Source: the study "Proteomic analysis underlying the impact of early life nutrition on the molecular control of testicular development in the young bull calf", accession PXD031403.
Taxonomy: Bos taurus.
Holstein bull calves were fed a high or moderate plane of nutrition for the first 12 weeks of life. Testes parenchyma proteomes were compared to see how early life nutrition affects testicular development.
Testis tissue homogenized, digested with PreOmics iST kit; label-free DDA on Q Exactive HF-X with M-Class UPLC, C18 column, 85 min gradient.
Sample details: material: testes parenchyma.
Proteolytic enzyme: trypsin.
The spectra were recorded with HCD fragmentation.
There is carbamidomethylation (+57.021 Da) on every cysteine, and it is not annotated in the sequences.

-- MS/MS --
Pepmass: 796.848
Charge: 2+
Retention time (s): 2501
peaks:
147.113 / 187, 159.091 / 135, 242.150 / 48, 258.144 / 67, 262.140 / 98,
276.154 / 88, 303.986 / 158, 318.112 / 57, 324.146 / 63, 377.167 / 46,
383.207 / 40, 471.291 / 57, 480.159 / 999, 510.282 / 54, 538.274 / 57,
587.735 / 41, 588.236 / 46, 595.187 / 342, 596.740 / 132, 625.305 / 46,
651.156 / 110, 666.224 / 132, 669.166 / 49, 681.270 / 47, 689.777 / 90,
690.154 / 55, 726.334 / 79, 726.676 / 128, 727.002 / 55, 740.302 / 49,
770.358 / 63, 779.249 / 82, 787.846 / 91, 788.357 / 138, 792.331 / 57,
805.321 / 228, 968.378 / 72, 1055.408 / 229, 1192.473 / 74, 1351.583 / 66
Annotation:
| m/z | ion |
|---|---|
| 147.11 | y1 |
| 159.09 | immonium W |
| 262.14 | y2 |
| 324.15 | WH internal |
| 377.17 | y3 |
| 383.21 | b3-H2O |
| 510.28 | a4 |
| 538.27 | b4 |
| 587.74 | y10-H2O++ |
| 588.24 | y10-NH3++ |
| 596.74 | y10++ |
| 625.31 | b5 |
| 681.27 | y11-NH3++ |
| 689.78 | y11++ |
| 740.30 | y12++ |
| 770.36 | b6-H2O |
| 787.85 | precursor-H2O++ |
| 788.36 | b6 |
| 805.32 | y7 |
| 968.38 | y8 |
| 1055.41 | y9 |
| 1192.47 | y10 |
Interpretation: LTWHSYPSEDDDK
Reliability: confident, 99%
Elemental formula: C70H97N17O26
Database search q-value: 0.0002
Measured neutral mass: 1591.681 Da